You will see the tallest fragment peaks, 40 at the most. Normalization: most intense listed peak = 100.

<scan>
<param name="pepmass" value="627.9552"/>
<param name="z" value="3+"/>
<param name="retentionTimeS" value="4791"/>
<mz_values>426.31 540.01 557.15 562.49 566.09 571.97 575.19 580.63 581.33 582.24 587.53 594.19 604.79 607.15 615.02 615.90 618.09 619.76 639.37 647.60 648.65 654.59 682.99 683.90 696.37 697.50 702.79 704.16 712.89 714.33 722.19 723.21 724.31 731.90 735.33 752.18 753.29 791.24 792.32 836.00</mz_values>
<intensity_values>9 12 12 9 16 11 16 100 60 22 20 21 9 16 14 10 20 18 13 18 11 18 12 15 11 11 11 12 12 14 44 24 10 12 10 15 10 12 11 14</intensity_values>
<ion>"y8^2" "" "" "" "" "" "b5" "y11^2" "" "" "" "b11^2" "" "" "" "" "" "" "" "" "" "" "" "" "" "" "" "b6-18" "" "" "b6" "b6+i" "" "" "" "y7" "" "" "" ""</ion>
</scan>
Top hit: N[Deamidated]MWAAFPPDVGGNVDYK
Match probability: 70%
Lower-ranked matches: other (30%)
Observed mass: 1880.844 Da

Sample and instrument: Proteins were proteolysed with trypsin. Precursors were fragmented using CID. The fragment scans are low resolution (about ±0.5 m/z).